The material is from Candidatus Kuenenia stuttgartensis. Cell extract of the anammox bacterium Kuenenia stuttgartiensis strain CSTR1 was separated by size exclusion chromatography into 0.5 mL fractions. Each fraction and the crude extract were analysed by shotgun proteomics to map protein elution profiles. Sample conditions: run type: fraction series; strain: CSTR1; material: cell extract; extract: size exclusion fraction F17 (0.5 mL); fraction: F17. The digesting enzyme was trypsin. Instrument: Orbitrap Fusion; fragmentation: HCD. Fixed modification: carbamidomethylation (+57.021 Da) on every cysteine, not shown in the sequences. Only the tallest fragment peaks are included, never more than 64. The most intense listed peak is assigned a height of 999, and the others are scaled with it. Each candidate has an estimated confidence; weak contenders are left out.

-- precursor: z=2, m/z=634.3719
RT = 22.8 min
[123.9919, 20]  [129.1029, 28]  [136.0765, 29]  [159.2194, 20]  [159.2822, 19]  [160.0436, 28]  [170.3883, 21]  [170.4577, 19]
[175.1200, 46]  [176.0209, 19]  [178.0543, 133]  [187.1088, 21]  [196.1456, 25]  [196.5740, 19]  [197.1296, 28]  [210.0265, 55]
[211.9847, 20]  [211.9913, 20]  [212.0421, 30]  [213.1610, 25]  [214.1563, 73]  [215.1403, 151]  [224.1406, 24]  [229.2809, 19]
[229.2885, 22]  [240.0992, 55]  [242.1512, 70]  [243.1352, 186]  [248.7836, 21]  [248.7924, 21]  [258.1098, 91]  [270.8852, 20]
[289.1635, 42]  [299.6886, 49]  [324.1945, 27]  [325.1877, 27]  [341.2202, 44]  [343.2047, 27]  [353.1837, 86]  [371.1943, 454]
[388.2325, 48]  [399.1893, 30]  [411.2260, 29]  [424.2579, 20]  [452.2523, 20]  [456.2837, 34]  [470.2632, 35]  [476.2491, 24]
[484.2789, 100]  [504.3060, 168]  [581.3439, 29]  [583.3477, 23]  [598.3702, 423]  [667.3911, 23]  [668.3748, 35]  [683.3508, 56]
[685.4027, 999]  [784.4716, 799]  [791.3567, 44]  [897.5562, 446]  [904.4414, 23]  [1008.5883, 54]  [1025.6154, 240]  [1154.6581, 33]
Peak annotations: 175.1200 is y1 | 289.1635 is y2 | 388.2325 is y3 | 598.3702 is y5 | 299.6886 is y5^2 | 685.4027 is y6 | 343.2047 is y6^2 | 784.4716 is y7 | 897.5562 is y8 | 1025.6154 is y9 | 1154.6581 is y10 | 243.1352 is b2 | 371.1943 is b3 | 484.2789 is b4 | 583.3477 is b5 | 581.3439 is y5-NH3 | 667.3911 is y6-H2O | 668.3748 is y6-NH3 | 1008.5883 is y9-NH3 | 504.3060 is y9-H2O^2 | 353.1837 is b3-H2O | 215.1403 is a2 | 456.2837 is a4 | 187.1088 is int(VS) | 213.1610 is int(LV) | 214.1563 is int(QL-CO) | 240.0992 is int(EQ-H2O) | 242.1512 is int(QL) | 258.1098 is int(EQ) | 341.2202 is int(QLV) | 424.2579 is int(PIVN) | 470.2632 is int(EQLV)
Rank 1: IEQLVSPIVNR (secure)
Modifications: none | Elemental formula: C56H98N16O17 | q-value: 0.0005 | Organism: Kuenenia stuttgartiensis | Measured neutral mass: 1266.729 Da | Stretches of unproven order: P7-I8